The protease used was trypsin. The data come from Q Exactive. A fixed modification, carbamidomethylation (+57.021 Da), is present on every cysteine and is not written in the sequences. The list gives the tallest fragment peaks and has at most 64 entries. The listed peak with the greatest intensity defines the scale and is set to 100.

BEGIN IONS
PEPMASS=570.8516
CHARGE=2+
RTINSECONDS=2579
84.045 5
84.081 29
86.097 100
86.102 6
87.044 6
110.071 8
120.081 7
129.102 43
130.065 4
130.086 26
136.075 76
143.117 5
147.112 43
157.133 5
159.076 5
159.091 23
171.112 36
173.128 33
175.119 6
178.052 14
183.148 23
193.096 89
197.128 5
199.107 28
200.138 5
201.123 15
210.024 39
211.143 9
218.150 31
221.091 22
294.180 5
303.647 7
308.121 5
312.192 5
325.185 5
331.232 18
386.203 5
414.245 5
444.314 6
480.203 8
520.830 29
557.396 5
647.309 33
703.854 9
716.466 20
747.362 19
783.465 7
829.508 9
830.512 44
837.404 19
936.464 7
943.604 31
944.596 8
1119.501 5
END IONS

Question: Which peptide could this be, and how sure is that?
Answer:
- TPLNSALILAK: confident

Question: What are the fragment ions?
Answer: {"y1": 147.11, "y2": 218.15, "y3": 331.23, "y4": 444.31, "y5": 557.40, "y8": 829.51, "b2": 199.11, "b3": 312.19, "y1-H2O": 129.10, "y1-NH3": 130.09, "y2-H2O": 200.14, "y2-NH3": 201.12, "b3-H2O": 294.18, "a2": 171.11, "internal PLN": 325.19, "internal LNSA": 386.20, "imm(K-NH3)": 84.08, "imm(L/I)": 86.10}

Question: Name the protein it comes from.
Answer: Circadian input-output histidine kinase CikA (RAM_34820, A0A9R0P368), residues 1150 to 1160.